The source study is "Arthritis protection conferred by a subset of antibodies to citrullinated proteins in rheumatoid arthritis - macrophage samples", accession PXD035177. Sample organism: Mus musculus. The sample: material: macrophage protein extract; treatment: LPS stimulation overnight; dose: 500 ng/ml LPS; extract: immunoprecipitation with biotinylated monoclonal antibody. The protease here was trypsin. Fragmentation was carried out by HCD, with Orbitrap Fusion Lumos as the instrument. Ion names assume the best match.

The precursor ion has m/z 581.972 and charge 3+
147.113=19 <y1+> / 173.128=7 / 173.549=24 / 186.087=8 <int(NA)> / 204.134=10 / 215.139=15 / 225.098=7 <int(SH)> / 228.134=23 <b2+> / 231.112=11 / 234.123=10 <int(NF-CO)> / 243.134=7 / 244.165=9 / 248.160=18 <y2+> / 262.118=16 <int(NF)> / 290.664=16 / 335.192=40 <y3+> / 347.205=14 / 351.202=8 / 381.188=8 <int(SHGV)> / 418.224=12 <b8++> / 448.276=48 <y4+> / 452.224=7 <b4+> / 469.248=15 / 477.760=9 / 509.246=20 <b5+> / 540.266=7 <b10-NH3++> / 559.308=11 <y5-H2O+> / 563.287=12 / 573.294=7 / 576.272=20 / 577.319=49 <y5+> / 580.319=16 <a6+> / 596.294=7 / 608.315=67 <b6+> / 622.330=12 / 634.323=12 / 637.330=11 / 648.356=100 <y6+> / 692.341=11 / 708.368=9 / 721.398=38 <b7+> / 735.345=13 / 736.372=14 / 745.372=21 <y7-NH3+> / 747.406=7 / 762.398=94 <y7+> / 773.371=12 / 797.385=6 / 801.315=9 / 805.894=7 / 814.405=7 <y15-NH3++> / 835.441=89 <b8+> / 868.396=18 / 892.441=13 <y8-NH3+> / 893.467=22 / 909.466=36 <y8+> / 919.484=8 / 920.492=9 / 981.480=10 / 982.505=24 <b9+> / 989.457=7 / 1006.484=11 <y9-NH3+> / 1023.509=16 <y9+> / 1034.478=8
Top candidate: VQSHGVLNFNAELSTK [99%]
Theoretical neutral mass: 1742.8951 Da; Matched intensity: 68%; Backbone bonds with an ion: 13 of 15; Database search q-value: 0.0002; Neutral mass: 1742.894 Da; Residues whose order the peaks leave open: V1-Q2, S3-H4
Apparently also in the isolation window: EITALAPSTMK (2+, m/z 581.31): b2+ 243.134, y5+ 563.287, y6+ 634.323, y7+ 747.406, y9+ 919.484